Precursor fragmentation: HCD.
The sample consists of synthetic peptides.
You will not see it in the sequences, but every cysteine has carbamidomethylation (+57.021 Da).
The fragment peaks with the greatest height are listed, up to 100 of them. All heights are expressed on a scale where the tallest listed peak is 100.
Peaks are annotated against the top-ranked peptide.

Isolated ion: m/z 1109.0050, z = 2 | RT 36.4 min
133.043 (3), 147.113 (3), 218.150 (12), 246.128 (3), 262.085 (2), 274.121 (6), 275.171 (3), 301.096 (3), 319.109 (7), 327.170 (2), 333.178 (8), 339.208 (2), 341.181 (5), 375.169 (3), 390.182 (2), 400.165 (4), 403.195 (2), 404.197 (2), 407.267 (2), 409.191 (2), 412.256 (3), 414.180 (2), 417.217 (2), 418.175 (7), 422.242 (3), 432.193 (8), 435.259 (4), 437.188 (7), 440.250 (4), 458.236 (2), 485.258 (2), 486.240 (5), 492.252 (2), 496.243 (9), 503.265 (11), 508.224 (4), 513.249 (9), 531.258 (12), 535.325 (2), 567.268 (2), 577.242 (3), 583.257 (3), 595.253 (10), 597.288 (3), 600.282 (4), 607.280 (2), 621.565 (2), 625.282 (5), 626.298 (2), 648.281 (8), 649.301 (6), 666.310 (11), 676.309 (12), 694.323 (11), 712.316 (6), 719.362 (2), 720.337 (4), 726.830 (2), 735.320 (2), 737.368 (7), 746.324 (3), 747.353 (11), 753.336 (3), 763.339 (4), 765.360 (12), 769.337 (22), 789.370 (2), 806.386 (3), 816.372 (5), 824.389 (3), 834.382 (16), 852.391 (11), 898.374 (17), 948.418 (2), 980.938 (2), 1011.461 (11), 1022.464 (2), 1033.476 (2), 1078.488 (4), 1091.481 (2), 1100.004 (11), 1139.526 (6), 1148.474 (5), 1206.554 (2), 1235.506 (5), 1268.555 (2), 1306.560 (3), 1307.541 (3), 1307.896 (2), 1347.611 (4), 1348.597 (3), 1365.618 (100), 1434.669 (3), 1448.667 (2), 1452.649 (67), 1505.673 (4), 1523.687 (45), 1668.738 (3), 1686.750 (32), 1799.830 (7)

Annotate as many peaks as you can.
1365.62 = y12, 1452.65 = y13, 1523.69 = y14, 1686.75 = y15, 769.34 = y7, 898.37 = y8, 834.38 = b8-H2O, 676.31 = b6-H2O, 531.26 = b5, 218.15 = y2, 765.36 = b7, 694.32 = b6, 1100.00 = precursor-H2O 2+, 852.39 = b8, 503.27 = a5, 747.35 = b7-H2O, 1011.46 = y9, 496.24 = y4, 513.25 = b5-H2O, 432.19 = internal GTCL, 333.18 = y3, 319.11 = internal GTC, 418.18 = b4, 737.37 = a7, 1799.83 = y16, 437.19 = internal CLY, 274.12 = internal CL, 712.32 = y6, 1139.53 = y10, 625.28 = y5, 400.17 = b4-H2O, 1347.61 = y12-H2O, 508.22 = internal CLYA, 1078.49 = b10, 1668.74 = y15-H2O, 301.10 = internal GTC-H2O, 246.13 = internal CL-CO, 753.34 = y14-H2O 2+, 133.04 = imm C(cam), 375.17 = internal TCL, 597.29 = internal PEQLE, 147.11 = y1, 1348.60 = y12-NH3, 390.18 = a4, 1206.55 = b11, 726.83 = y13 2+, 262.09 = internal TC, 1268.56 = y11, 607.28 = y5-H2O, 1448.67 = b13

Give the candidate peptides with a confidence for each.
VGTCLYASPEQLEGSEYDAK
Probability correct: 0.99

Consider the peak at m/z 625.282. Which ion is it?
You are looking at y5 at m/z 625.282, which corresponds to the last 5 residues (EYDAK), charge 1+.